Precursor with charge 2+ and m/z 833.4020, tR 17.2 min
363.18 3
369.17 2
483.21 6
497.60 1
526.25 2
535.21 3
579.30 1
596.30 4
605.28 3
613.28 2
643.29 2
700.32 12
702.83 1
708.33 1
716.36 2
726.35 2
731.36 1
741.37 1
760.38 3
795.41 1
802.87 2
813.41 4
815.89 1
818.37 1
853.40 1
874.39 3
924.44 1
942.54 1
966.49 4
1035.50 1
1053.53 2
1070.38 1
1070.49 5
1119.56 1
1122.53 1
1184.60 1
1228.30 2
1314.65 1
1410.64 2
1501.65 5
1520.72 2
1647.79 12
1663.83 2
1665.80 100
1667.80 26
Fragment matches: 483.21 b(4) | 526.25 y(4) | 596.30 b(5) | 613.28 y(5) | 700.32 y(6) | 708.33 b(6)-NH3 | 716.36 b(12)++ | 813.41 y(7) | 853.40 b(7) | 924.44 y(8)-NH3 | 966.49 b(8) | 1035.50 b(9)-H2O | 1053.53 b(9) | 1070.49 y(9) | 1122.53 b(10)-H2O | 1665.80 parent
Assignment: [Delta:H(2)C(2)]-IDNNIEQISSYKSE (confidence 0.80)

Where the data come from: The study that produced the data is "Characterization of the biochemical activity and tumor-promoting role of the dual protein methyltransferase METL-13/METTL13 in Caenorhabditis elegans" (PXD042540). organism=Caenorhabditis elegans. The digesting enzyme was Glu-C.